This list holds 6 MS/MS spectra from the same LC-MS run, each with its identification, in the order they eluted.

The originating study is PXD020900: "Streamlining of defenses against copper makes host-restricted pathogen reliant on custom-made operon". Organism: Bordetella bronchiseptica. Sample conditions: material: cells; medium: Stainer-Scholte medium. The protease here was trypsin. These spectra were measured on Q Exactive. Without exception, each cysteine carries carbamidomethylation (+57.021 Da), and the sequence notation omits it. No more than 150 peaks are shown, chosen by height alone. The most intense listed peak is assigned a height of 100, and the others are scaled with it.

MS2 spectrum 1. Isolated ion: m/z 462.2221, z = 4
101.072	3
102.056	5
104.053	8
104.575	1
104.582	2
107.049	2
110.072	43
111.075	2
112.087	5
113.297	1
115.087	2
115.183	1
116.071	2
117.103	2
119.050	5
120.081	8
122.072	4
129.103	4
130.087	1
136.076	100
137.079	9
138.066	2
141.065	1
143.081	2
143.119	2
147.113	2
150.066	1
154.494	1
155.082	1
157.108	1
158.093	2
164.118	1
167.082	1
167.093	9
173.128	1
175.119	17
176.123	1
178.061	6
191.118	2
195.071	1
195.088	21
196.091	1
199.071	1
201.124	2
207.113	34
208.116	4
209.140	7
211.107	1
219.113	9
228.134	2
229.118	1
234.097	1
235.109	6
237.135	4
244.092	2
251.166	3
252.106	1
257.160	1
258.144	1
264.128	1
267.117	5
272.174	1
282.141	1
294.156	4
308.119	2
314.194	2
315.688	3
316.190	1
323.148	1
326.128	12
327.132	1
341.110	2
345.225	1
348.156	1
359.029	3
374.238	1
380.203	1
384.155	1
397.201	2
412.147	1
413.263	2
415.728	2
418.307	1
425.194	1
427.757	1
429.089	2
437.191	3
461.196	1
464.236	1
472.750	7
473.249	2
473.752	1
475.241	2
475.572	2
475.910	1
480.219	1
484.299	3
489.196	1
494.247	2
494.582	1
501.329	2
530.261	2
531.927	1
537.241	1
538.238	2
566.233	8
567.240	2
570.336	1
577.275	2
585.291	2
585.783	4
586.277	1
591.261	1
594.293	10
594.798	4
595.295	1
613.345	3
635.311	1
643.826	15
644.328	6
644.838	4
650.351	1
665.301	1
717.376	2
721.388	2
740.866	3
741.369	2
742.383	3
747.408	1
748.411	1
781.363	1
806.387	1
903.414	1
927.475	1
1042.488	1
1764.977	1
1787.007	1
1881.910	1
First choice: AYMGHVQDNAEEAVRR
Conf.: firm
Theoretical neutral mass: 1844.8588 Da
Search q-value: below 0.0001
Protein: Hydantoinase B/oxoprolinase (L490_2794, A0ABR4RJK1)
Annotation: 136.08 imm Y, 110.07 imm H, 207.11 a2, 175.12 y1, 643.83 y11++, 326.13 int(MGH), 594.29 y10++, 137.08 imm Y 13C, 104.05 imm M, 472.75 y8++, 209.14 int(HV-CO), 235.11 b2, 644.33 y11++ 13C, 102.06 imm E, 112.09 imm R-NH3, 208.12 a2 13C, 585.78 y10-NH3++, 594.80 y10++ 13C, 294.16 int(GHV), 237.14 int(HV), 251.17 y4++, 484.30 y4-NH3, 315.69 y5++, 742.38 y6-NH3, 101.07 imm Q, 740.87 y13++, 613.35 y5-NH3, 228.13 int(VQ), 585.29 y10-H2O++, 244.09 int(QD), 314.19 y2-NH3, 158.09 y1-NH3, 494.25 y13+++, 111.08 imm H 13C, 473.25 y8++ 13C, 413.26 y3-NH3, 475.57 y12+++ 13C, 501.33 y4, 475.24 y12+++, 530.26 y9++, 741.37 y13++ 13C, 415.73 y7++, 327.13 int(MGH) 13C, 595.30 y10++ 13C2, 473.75 y8++ 13C2, 806.39 y14++, 1042.49 y9-NH3, 635.31 y11-NH3++, 157.11 y1-H2O, 316.19 y5++ 13C, 464.24 y8-NH3++, 494.58 y13+++ 13C, 176.12 y1 13C, 425.19 int(MGHV), 475.91 y12+++ 13C2, 489.20 int(YMGH), 480.22 int(HVQD)
Looks chimeric with: HGGANEVAFEVQK, charge 3, m/z 462.57; its peaks: 147.11 y1, 195.09 b2, 323.15 b4, 374.24 y3, 437.19 b5, 566.23 b6, 650.35 y5, 665.30 b7, 721.39 y6

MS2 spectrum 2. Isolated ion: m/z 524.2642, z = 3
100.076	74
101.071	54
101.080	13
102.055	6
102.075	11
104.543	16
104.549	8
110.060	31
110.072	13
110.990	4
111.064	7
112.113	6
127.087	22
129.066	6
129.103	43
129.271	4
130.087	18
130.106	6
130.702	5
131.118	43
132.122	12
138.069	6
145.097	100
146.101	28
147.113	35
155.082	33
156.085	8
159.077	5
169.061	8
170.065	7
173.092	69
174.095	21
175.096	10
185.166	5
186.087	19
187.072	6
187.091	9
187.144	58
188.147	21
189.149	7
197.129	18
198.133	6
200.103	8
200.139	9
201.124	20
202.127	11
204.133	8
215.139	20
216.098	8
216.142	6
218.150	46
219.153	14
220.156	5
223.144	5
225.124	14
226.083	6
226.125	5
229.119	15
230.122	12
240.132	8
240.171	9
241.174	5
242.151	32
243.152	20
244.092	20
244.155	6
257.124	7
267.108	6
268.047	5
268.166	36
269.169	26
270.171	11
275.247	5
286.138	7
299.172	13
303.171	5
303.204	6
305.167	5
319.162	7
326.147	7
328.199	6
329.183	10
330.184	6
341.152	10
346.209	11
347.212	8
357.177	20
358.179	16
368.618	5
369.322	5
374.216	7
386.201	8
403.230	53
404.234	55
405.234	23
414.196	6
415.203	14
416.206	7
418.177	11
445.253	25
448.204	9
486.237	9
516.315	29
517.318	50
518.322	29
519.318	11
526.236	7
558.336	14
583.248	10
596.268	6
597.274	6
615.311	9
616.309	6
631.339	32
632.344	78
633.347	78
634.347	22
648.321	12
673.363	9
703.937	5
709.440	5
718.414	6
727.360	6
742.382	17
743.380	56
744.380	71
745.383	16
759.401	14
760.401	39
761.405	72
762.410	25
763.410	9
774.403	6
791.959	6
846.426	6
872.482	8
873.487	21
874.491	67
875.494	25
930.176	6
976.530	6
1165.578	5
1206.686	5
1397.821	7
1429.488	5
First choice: STHEQLTTDLAQAR
Conf.: good
Theoretical neutral mass: 1569.7747 Da
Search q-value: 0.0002
Protein: N-acetyltransferase YedL (L490_3927, A0ABR4RB21)
Annotation: 101.07 imm Q, 445.25 y4, 742.38 y13++, 558.34 y5, 110.07 imm H, 102.08 imm Q 13C, 583.25 b5, 673.36 y6, 374.22 y3, 326.15 b3, 102.06 imm E
Looks chimeric with: ATLQDLGQAK, charge 2, m/z 522.79; its peaks: 147.11 y1, 173.09 b2, 218.15 y2, 346.21 y3, 403.23 y4, 516.32 y5, 631.34 y6, 759.40 y7, 872.48 y8

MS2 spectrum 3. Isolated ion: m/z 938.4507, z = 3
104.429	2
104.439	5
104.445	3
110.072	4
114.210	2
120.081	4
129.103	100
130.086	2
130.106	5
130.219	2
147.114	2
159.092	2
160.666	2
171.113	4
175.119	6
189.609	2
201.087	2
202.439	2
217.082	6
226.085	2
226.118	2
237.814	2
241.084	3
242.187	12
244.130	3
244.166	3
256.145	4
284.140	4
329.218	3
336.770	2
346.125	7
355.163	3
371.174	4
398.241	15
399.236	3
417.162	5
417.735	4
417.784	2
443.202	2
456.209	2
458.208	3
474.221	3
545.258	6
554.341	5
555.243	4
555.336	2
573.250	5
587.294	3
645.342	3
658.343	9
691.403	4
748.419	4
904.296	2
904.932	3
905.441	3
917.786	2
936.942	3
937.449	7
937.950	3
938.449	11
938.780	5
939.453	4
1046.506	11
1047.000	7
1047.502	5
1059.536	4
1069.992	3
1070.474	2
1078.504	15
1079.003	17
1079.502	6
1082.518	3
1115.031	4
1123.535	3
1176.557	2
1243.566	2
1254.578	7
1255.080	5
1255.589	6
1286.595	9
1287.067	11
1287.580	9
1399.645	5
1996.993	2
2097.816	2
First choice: IKSEEAPWSSGLEFEGGNM[Oxidation]GHRPGPK
Conf.: good
Theoretical neutral mass: 2812.3239 Da
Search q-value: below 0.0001
Protein: Glutamine synthetase (glnA, A0ABR4RK06)
Annotation: 129.10 y1-H2O, 1079.00 y20++ 13C, 398.24 y4, 1078.50 y20++, 242.19 b2, 1046.51 y20-CH4SO++, 938.45 precursor+++, 1286.60 y24++, 658.34 b6, 346.13 int(SEE), 1047.00 y20-CH4SO++ 13C, 1254.58 y24-CH4SO++, 1079.50 y20++ 13C2, 1255.59 y24-CH4SO++ 13C2, 130.11 y1-H2O 13C, 1047.50 y20-CH4SO++ 13C2, 417.16 int(SEEA), 1255.08 y24-CH4SO++ 13C, 554.34 y5, 1399.65 y13, 938.78 precursor+++ 13C, 120.08 imm F, 691.40 y6, 748.42 y7, 110.07 imm H, 371.17 int(PWS), 587.29 b5, 1123.54 y11, 244.17 y2, 1069.99 y20-NH3++, 329.22 b3, 474.22 int(KSEE), 130.09 y1-NH3, 147.11 y1, 159.09 imm W

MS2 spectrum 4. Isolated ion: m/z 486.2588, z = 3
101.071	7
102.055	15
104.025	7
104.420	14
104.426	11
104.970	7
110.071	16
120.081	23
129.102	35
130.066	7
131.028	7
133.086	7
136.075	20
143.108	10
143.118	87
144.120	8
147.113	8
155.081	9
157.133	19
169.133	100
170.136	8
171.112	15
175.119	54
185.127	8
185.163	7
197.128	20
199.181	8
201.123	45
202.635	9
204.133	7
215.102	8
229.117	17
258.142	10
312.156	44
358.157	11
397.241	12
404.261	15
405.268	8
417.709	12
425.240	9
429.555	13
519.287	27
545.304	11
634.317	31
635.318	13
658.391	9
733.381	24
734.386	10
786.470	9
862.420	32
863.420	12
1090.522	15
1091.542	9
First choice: GLPVDIEVDDTKR
Conf.: firm
Theoretical neutral mass: 1455.7569 Da
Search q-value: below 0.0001
Protein: N-acetyltransferase YedL (L490_4992, A0ABR4RH56)
Annotation: 143.12 a2, 175.12 y1, 312.16 int(PVD), 862.42 y7, 634.32 y5, 519.29 y4, 733.38 y6, 171.11 b2, 1090.52 y9, 404.26 y3, 102.06 imm E, 429.56 y11+++, 635.32 y5 13C, 863.42 y7 13C, 358.16 int(DIE), 734.39 y6 13C, 202.64 y3++, 425.24 int(LPVD), 405.27 y3 13C, 144.12 a2 13C

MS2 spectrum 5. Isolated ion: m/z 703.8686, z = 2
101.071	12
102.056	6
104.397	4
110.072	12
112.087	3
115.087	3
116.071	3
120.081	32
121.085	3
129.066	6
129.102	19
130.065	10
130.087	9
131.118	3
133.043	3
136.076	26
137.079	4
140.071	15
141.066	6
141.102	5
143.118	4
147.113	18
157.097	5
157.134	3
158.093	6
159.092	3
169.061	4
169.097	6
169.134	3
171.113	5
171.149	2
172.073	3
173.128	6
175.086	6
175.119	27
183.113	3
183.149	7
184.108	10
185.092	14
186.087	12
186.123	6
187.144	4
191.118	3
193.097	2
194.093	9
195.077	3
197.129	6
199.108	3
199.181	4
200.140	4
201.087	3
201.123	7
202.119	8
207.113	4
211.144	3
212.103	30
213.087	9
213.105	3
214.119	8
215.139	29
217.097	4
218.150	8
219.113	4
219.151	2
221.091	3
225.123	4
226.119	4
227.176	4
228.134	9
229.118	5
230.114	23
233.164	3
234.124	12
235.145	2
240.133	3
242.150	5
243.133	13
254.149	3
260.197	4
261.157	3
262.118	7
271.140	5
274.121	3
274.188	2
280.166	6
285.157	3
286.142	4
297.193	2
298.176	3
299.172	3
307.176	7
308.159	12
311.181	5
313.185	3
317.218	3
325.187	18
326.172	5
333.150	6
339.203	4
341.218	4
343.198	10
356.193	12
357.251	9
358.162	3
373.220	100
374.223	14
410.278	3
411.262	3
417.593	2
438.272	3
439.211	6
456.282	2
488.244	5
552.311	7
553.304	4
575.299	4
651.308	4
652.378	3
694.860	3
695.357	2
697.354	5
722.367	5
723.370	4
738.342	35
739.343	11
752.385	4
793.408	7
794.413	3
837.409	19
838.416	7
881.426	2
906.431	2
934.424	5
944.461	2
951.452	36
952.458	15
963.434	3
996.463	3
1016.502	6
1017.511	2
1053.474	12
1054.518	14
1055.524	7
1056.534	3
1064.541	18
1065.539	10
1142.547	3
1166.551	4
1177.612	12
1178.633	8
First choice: QTLLNVSYDPTR
Conf.: firm
Theoretical neutral mass: 1405.7201 Da
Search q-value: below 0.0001
Protein: Sulfate-binding protein (sbp, A0ABR4R9Y7)
Annotation: 373.22 y3, 951.45 y8, 738.34 y6, 212.10 b2-H2O, 215.14 int(TL), 175.12 y1, 136.08 imm Y, 230.11 b2, 837.41 y7, 325.19 b3-H2O, 1064.54 y9, 952.46 y8 13C, 374.22 y3 13C, 356.19 y3-NH3, 1177.61 y10, 101.07 a1, 739.34 y6 13C, 1065.54 y9 13C, 343.20 b3, 228.13 int(LN), 213.09 b2-NH3, 202.12 a2, 214.12 int(NV), 552.31 b5-H2O, 838.42 y7 13C, 197.13 int(TL-H2O), 186.12 int(NV-CO), 158.09 y1-NH3, 1016.50 b9-H2O, 326.17 b3-NH3, 488.24 y4, 934.42 y8-NH3, 171.11 int(PT-CO), 199.18 int(LL-CO), 200.14 int(LN-CO), 651.31 y5, 187.14 int(TL-CO), 341.22 int(LLN), 227.18 int(LL), 137.08 imm Y 13C, 553.30 b5-NH3, 199.11 int(PT), 694.86 precursor-H2O++, 112.09 imm R-NH3, 213.11 b2-H2O 13C, 438.27 b4-H2O, 456.28 b4, 695.36 precursor-H2O++ 13C, 1017.51 b9-H2O 13C
Looks chimeric with: ELLGDEAELYEK, charge 2, m/z 704.84; its peaks: 147.11 y1, 243.13 b2, 752.39 y6, 881.43 y7, 1053.47 y9, 1166.55 y10

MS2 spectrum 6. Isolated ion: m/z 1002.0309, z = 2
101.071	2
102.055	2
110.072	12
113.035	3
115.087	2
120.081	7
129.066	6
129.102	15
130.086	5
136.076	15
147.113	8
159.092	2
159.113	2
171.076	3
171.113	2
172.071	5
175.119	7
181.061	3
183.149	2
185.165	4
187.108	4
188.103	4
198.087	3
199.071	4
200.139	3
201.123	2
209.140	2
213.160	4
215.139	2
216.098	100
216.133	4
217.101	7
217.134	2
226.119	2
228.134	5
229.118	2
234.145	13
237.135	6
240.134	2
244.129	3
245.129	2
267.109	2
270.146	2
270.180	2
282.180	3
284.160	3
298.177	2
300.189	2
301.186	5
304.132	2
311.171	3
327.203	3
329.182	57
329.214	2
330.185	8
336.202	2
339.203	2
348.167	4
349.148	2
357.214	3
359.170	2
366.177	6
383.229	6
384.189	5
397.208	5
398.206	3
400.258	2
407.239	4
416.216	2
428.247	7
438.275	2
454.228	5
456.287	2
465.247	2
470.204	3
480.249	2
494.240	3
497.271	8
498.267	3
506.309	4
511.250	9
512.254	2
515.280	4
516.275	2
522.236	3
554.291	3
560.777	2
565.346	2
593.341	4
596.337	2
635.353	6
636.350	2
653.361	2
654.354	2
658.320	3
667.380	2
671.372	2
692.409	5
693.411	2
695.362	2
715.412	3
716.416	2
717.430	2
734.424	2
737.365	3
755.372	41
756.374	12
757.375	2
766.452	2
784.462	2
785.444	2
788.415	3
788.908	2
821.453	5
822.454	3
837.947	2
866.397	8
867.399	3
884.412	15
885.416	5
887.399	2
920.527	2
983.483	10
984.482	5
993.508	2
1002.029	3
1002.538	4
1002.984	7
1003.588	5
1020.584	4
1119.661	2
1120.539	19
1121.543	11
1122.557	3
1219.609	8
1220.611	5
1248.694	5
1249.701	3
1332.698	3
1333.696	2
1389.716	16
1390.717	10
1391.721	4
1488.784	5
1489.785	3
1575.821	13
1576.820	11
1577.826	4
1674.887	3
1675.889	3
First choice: TNLVSVGLVHVEPFGGYSK
Conf.: firm
Theoretical neutral mass: 2002.0524 Da
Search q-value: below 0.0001
Protein: Lipoprotein, YaeC family (L490_4343, A0ABR4RLN1)
Annotation: 216.10 b2, 329.18 b3, 755.37 y7, 1120.54 y10, 1389.72 y13, 136.08 imm Y, 129.10 y1-H2O, 884.41 y8, 1575.82 y15, 234.15 y2, 110.07 imm H, 756.37 y7 13C, 1121.54 y10 13C, 1576.82 y15 13C, 1390.72 y13 13C, 983.48 y9, 511.25 y5, 497.27 b5-H2O, 1219.61 y11, 866.40 y8-H2O, 147.11 y1, 330.19 b3 13C, 120.08 imm F, 217.10 b2 13C, 428.25 b4, 366.18 int(HVE), 237.14 int(VH), 130.09 y1-NH3, 885.42 y8 13C, 454.23 y4, 1220.61 y11 13C, 397.21 y3, 301.19 a3, 984.48 y9 13C, 1488.78 y14, 228.13 int(NL), 1248.69 b12, 515.28 b5, 185.17 int(LV-CO), 187.11 int(VS), 1002.54 precursor++ 13C, 348.17 int(HVE-H2O), 188.10 a2, 1391.72 y13 13C2, 199.07 b2-NH3, 407.24 int(GLVH), 1577.83 y15 13C2, 216.13 y2-H2O, 1020.58 b10, 213.16 int(LV), 1674.89 y16, 200.14 int(NL-CO), 1489.79 y14 13C, 1332.70 y12, 198.09 b2-H2O, 1002.03 precursor++, 357.21 int(SVGL), 788.42 y15++, 658.32 y6, 327.20 int(NLV), 282.18 int(LVS-H2O), 1675.89 y16 13C, 737.37 y7-H2O, 244.13 int(SVG), 867.40 y8-H2O 13C, 1249.70 b12 13C, 311.17 b3-H2O, 522.24 int(PFGGY), 671.37 b7, 201.12 int(VE-CO), 400.26 a4, 695.36 y13++, 1119.66 b11, 596.34 b6-H2O, 653.36 b7-H2O, 209.14 int(VH-CO), 159.11 int(VS-CO), 757.38 y7 13C2, 560.78 y10++, 229.12 int(VE), 226.12 int(SVG-H2O), 465.25 int(VHVE), 837.95 y16++, 766.45 b8-H2O, 217.13 int(PF-CO), 784.46 b8, 512.25 y5 13C, 336.20 int(VHV), 359.17 int(PFGG), 102.06 imm E, 171.11 int(GL), 1333.70 y12 13C, 300.19 int(LVS), 270.18 int(VGL), 245.13 int(PF)